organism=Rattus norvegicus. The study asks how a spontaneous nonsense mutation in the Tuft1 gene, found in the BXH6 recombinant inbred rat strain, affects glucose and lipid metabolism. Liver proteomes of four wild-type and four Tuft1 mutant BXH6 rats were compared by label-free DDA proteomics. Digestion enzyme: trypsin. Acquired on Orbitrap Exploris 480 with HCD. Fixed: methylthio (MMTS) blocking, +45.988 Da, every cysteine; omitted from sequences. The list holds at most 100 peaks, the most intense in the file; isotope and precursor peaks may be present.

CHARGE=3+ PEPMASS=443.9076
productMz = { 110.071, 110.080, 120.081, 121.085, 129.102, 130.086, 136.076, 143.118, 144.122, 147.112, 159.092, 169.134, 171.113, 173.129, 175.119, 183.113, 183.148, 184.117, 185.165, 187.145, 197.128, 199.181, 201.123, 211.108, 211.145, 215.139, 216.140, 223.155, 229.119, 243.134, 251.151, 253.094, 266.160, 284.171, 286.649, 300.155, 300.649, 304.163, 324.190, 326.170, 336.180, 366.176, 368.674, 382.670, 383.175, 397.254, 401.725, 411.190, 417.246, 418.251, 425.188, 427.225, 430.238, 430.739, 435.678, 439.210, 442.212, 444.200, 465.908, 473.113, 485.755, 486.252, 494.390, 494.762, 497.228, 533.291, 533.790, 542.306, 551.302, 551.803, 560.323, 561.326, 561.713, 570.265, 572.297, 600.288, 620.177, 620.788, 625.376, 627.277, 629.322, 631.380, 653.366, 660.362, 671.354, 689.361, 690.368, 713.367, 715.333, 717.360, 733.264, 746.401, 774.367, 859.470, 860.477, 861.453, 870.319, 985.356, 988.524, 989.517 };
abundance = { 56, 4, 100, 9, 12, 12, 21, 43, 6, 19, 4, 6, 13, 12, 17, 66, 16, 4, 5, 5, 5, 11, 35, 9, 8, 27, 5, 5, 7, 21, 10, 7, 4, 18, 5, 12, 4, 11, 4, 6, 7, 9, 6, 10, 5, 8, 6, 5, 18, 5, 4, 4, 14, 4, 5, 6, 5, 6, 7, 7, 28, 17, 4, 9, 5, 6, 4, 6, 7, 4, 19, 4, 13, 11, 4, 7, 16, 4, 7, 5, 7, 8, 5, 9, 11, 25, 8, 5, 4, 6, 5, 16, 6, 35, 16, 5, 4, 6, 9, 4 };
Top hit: EVLEGLEYLHK
Estimated confidence: secure
Runners-up: none in contention
Explained intensity: 39%
Cleavages seen: 9 of 10
Protein: Serine/threonine-protein kinase OSR1 (Oxsr1, A0A8I5ZNK2)
Precursor neutral mass: 1328.701 Da
Annotated peaks: 110.071 imm. H | 129.102 y1-H2O+ | 130.086 y1-NH3+ | 136.076 imm. Y | 147.112 y1+ | 201.123 a2+ | 211.108 b2-H2O+ | 229.119 b2+ | 266.160 y2-H2O+ | 284.171 y2+ | 300.155 int(LEG) | 324.190 b3-H2O+ | 336.180 y5-H2O++ | 397.254 y3+ | 401.725 y6++ | 430.238 y7++ | 430.739 y7++ isotope | 485.755 y8-H2O++ | 486.252 y8-H2O++ isotope | 494.762 y8++ | 542.306 y9-H2O++ | 551.302 y9++ | 551.803 y9++ isotope | 560.323 y4+ | 561.326 y4+ isotope | 671.354 y5-H2O+ | 689.361 y5+ | 690.368 y5+ isotope | 859.470 y7+ | 860.477 y7+ isotope | 988.524 y8+